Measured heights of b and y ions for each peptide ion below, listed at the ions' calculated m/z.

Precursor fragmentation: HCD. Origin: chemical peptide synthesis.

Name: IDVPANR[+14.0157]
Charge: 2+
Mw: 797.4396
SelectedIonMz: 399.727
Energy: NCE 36
mz_values: [189.135, 229.118, 236.137, 303.178, 374.215, 471.267, 570.336, 685.363]
intensity_values: [27, 46, 22, 6, 23, 100, 28, 18]
label: ["y1", "b2", "y4^2+", "y2", "y3", "y4", "y5", "y6"]

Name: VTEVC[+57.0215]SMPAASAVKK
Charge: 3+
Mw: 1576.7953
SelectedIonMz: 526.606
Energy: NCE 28
mz_values: [147.113, 201.123, 275.208, 330.166, 386.240, 429.234, 445.313, 451.760, 495.276, 532.345, 575.291, 603.382, 624.826, 674.420, 676.297, 689.347, 739.871, 771.472, 807.338, 902.513, 989.545, 1149.575]
intensity_values: [21, 40, 6, 10, 53, 6, 2, 4, 9, 6, 48, 12, 43, 9, 10, 78, 73, 100, 5, 5, 14, 6]
label: ["y1", "b2", "y2", "b3", "y8^2+", "b4", "y4", "y9^2+", "y10^2+", "y5", "y11^2+", "y6", "y12^2+", "y7", "b6", "y13^2+", "y14^2+", "y8", "b7", "y9", "y10", "y11"]

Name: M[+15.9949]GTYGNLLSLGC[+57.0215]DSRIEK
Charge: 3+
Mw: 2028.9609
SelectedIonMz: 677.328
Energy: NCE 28
mz_values: [147.113, 205.064, 276.155, 306.112, 316.690, 389.239, 454.219, 469.175, 482.729, 526.197, 539.271, 582.788, 632.373, 639.330, 640.240, 695.872, 747.400, 752.893, 781.404, 862.935, 866.408, 907.430, 913.459, 941.970, 953.440, 964.452, 1077.536, 1164.568, 1277.652]
intensity_values: [20, 77, 5, 22, 6, 3, 7, 2, 16, 2, 17, 40, 14, 36, 6, 15, 11, 28, 98, 100, 3, 18, 36, 36, 2, 63, 18, 47, 11]
label: ["y1", "b2", "y2", "b3", "y5^2+", "y3", "y7^2+", "b4", "y8^2+", "b5", "y9^2+", "y10^2+", "y5", "y11^2+", "b6", "y12^2+", "y6", "y13^2+", "y14^2+", "y15^2+", "b8", "y7", "y16^2+", "y17^2+", "b9", "y8", "y9", "y10", "y11"]

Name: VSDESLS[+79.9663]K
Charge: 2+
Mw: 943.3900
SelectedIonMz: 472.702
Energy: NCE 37
mz_values: [147.113, 187.108, 302.135, 314.111, 514.227, 845.329]
intensity_values: [68, 100, 12, 51, 29, 43]
label: ["y1", "b2", "b3", "y2", "y4", "y7"]

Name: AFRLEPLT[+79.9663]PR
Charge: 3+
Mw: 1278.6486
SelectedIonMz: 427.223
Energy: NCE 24
mz_values: [136.589, 175.119, 188.111, 219.113, 244.653, 272.172, 309.174, 332.165, 357.700, 375.214, 414.242, 453.186, 488.298, 531.279, 566.270, 604.813, 617.341, 663.323, 714.393]
intensity_values: [2, 5, 3, 4, 2, 89, 22, 72, 21, 18, 3, 18, 22, 15, 16, 20, 100, 69, 6]
label: ["y2^2+", "y1", "b3^2+", "b2", "b4^2+", "y2", "b5^2+", "y5^2+", "b6^2+", "b3", "b7^2+", "y3", "b4", "y8^2+", "y4", "y9^2+", "b5", "y5", "b6"]

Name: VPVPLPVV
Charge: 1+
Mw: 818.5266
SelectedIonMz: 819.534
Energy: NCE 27
mz_values: [197.128, 217.155, 296.197, 314.207, 393.250, 427.292, 506.334, 524.344, 603.386, 623.413, 702.455, 720.465]
intensity_values: [17, 1, 13, 94, 10, 4, 55, 100, 2, 9, 10, 10]
label: ["b2", "y2", "b3", "y3", "b4", "y4", "b5", "y5", "b6", "y6", "b7", "y7"]

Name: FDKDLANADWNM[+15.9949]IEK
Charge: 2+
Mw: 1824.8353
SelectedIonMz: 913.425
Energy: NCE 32
mz_values: [147.113, 263.103, 276.155, 389.239, 391.198, 506.225, 536.275, 619.309, 645.791, 650.318, 690.346, 719.309, 782.377, 804.389, 836.397, 839.891, 840.372, 875.426, 951.424, 990.453, 1022.461, 1136.504, 1207.541, 1320.625, 1435.652, 1437.610]
intensity_values: [25, 15, 28, 15, 14, 100, 15, 44, 7, 22, 34, 11, 18, 8, 40, 5, 5, 7, 28, 19, 36, 46, 59, 20, 24, 5]
label: ["y1", "b2", "y2", "y3", "b3", "b4", "y4", "b5", "b11^2+", "y5", "b6", "b12^2+", "y13^2+", "b7", "y6", "y14^2+", "b14^2+", "b8", "y7", "b9", "y8", "y9", "y10", "y11", "y12", "b12"]